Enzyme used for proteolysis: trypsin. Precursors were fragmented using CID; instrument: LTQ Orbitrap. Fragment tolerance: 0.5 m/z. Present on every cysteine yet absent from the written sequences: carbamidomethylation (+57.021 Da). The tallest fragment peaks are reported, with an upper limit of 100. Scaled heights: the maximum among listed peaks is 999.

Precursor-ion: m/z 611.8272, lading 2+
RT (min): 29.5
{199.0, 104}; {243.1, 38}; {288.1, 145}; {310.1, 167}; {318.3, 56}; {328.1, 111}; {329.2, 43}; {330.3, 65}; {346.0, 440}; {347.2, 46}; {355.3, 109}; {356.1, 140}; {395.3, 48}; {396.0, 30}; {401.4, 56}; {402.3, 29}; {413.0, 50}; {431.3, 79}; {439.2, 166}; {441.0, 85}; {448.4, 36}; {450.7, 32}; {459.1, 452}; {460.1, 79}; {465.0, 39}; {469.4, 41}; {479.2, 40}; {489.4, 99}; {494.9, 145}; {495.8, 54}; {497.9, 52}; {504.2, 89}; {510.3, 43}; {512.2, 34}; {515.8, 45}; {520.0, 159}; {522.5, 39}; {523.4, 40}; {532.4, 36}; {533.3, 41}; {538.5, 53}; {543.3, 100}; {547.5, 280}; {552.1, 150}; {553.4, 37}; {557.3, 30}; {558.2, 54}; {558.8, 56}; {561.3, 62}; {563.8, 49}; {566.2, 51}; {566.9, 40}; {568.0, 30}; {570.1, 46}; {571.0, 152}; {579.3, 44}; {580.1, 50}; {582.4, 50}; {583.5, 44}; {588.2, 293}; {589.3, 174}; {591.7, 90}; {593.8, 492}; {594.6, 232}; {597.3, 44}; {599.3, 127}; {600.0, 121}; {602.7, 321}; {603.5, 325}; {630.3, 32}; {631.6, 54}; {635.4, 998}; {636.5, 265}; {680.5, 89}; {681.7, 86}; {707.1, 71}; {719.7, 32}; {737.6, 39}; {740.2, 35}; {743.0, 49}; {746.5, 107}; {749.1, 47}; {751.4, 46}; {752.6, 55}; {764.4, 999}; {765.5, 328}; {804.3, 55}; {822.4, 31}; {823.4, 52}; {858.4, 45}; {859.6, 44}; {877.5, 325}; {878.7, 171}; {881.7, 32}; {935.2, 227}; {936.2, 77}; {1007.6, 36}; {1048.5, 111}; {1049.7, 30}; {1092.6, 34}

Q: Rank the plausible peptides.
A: (ac)-SSEIEPHILR - 0.99

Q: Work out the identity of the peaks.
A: 288.1 y2 +LR; 401.4 y3 +I; 635.4 y5 +PH; 764.4 y6 +E; 877.5 y7 +I; 439.2 y7^2+; 504.2 y8^2+ +E; 547.5 y9^2+ +S; 346.0 b3 +(ac)-SSE; 459.1 b4 +I; 588.2 b5 +E; 822.4 b7 +PH; 935.2 b8 +I; 1048.5 b9 +L; 199.0 b2-H2O; 328.1 b3-H2O; 804.3 b7-H2O; 602.7 p-H2O^2+; 460.1 b4 13C; 636.5 y5 13C; 765.5 y6 13C; 936.2 b8 13C

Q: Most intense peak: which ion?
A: The identity of the m/z 764.4 peak is y6: the last 6 residues (EPHILR), charge 1+.

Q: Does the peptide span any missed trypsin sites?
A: The peptide contains none.

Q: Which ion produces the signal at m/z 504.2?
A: That's y8^2+ at m/z 504.2, in other words the last 8 residues (EIEPHILR), charge 2+.